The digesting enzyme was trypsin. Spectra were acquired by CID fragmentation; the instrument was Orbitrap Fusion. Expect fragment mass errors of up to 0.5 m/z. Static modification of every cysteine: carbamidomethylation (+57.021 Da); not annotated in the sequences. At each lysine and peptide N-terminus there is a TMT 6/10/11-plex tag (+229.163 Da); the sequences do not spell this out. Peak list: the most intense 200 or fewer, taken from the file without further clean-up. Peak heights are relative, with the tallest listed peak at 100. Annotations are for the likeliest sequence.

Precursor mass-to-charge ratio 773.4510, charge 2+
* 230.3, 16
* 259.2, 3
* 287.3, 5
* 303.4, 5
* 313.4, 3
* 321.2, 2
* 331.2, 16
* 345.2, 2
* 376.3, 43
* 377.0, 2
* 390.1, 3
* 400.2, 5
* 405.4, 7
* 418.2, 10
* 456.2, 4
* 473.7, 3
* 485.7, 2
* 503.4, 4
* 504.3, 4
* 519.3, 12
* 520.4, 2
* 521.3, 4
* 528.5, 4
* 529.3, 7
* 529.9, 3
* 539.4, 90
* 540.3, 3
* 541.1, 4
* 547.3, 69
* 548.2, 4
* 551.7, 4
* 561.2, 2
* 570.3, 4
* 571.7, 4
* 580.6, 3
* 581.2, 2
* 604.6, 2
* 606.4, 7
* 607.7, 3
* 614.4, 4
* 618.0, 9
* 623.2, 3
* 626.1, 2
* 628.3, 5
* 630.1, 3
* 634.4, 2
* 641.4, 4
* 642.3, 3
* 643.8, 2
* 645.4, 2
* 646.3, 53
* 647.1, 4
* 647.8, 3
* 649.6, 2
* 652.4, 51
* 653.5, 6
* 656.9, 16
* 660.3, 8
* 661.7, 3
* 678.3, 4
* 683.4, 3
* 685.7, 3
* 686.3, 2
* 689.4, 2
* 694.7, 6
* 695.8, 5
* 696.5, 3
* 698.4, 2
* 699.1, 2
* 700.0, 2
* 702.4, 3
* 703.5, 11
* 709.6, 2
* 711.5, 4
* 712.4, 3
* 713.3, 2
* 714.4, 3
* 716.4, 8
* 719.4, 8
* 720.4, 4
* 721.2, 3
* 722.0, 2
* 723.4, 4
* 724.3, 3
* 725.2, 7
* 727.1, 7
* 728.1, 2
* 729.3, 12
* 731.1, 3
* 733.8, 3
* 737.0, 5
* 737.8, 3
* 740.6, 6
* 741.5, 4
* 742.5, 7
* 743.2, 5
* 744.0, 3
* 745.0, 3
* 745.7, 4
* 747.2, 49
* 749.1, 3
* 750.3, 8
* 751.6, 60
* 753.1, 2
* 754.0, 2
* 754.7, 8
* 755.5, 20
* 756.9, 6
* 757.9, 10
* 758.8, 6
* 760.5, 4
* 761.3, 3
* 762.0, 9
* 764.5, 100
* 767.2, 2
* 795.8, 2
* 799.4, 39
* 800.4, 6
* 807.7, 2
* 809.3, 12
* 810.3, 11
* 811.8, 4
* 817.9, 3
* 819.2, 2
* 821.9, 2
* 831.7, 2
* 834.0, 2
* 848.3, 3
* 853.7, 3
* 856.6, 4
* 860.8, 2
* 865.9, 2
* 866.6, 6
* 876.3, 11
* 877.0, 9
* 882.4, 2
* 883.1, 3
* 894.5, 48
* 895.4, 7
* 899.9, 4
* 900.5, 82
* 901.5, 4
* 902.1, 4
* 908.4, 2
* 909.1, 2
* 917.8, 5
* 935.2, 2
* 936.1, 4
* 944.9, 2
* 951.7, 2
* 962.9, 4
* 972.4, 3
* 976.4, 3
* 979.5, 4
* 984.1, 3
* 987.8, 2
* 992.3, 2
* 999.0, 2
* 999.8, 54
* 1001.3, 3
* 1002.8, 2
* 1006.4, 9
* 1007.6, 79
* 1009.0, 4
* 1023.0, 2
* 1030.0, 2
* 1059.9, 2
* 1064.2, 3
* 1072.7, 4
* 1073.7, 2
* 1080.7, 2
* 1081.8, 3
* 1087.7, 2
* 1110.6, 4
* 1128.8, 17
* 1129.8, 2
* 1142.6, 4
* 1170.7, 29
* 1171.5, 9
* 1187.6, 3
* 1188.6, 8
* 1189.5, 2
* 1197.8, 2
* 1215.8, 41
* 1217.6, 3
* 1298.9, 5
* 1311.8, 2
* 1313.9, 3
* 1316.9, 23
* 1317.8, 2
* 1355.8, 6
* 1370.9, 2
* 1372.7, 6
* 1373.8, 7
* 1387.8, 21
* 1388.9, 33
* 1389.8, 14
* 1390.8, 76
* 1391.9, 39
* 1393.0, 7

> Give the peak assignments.
376.3 [y(1)], 539.4 [y(2)], 652.4 [y(3)], 799.4 [y(4)], 900.5 [y(5)], 999.8 [y(6)], 1128.8 [y(7)], 1215.8 [y(8)], 331.2 [b(1)], 418.2 [b(2)], 547.3 [b(3)], 646.3 [b(4)], 894.5 [b(6)], 1007.6 [b(7)], 1170.7 [b(8)], 1110.6 [y(7)-H2O], 529.3 [b(3)-H2O], 519.3 [a(3)], 764.5 [parent-H2O 2+], 540.3 [y(2) 13C], 548.2 [b(3) 13C], 647.1 [b(4) 13C], 653.5 [y(3) 13C], 800.4 [y(4) 13C], 895.4 [b(6) 13C], 901.5 [y(5) 13C], 1129.8 [y(7) 13C], 1171.5 [b(8) 13C]

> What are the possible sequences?
1. TSEVTFLYK	99%

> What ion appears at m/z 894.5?
The ion at m/z 894.5 is b(6), corresponding to the first 6 residues (TSEVTF), charge 1+.

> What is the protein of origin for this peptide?
DNA mismatch repair protein Msh6 (PAPYR_8308, A0ABQ8UI41), residues 158 to 166.